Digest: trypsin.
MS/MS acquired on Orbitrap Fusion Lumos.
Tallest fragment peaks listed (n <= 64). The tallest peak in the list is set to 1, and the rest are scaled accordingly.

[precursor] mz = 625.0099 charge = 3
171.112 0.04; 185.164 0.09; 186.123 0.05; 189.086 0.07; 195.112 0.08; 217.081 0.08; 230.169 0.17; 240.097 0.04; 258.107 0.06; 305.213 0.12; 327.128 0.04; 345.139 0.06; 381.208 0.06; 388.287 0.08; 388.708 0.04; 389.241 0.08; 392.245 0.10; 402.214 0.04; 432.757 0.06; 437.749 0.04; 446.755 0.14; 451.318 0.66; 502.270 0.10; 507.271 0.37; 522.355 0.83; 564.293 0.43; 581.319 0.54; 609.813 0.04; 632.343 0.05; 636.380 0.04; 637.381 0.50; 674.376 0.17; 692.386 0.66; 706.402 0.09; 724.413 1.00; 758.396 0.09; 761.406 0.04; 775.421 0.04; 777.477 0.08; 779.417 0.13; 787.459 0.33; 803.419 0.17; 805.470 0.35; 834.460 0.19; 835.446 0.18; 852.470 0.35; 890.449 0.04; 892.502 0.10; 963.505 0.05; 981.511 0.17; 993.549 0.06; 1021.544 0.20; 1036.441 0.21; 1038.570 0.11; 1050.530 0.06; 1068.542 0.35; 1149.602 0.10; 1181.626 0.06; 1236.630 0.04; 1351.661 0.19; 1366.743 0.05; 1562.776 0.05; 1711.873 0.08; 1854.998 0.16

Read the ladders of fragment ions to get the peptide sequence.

For precursor m/z 625.0099 and charge 3+: neutral mass 1872.008 Da.

The y ions, taken from the C-terminus, build up from water plus a proton (19.018):
y1 451.318: +432.300 = K(+304.21)
y2 522.355: +71.037 = A
y3 637.381: +115.026 = D
y4 724.413: +87.032 = S
y5 852.470: +128.057 = Q
y6 981.511: +129.041 = E
y7 1068.542: +87.031 = S
y8 1181.626: +113.084 = L/I
Whole peptide (MH+) minus the last y ion: 691.39 = an unresolved gap

b ladder, read from the N-terminal end, beginning with a proton (1.007):
b? 692.386: +691.379 = an unresolved gap
b? 805.470: +113.084 = L/I
b? 892.502: +87.032 = S
b? 1021.544: +129.042 = E
b? 1149.602: +128.058 = Q
b? 1236.630: +87.028 = S
b? 1351.661: +115.031 = D
Whole peptide (MH+, less water) minus the last b ion: 503.34 = possibly A + K(+304.21) (order not shown)

What the steps support is [691.379]LSEQSDAK[TMTpro]; they leave the rest open. I and L are not distinguished.

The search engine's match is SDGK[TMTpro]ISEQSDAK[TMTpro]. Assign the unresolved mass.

- SDGK[TMTpro]: calculated 691.383, observed 691.379
Total: 1872.009 Da calculated, 1872.008 Da from the precursor.

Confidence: 99%
Peak identities:
m/z 189.086: int(SE-CO)
m/z 217.081: int(SE)
m/z 240.097: int(EQ-H2O)
m/z 258.107: int(EQ)
m/z 305.213: tag ion
m/z 327.128: int(SEQ-H2O)
m/z 345.139: int(SEQ)
m/z 437.749: b6-H2O^2+
m/z 446.755: b6^2+
m/z 451.318: y1
m/z 502.270: b7-H2O^2+
m/z 522.355: y2
m/z 609.813: b9-H2O^2+
m/z 637.381: y3
m/z 674.376: b4-H2O
m/z 692.386: b4
m/z 706.402: y4-H2O
m/z 724.413: y4
m/z 777.477: a5
m/z 787.459: b5-H2O
m/z 805.470: b5
m/z 834.460: y5-H2O
m/z 835.446: y5-NH3
m/z 852.470: y5
m/z 892.502: b6
m/z 963.505: y6-H2O
m/z 981.511: y6
m/z 993.549: a7
m/z 1021.544: b7
m/z 1050.530: y7-H2O
m/z 1068.542: y7
m/z 1149.602: b8
m/z 1181.626: y8
m/z 1236.630: b9
m/z 1351.661: b10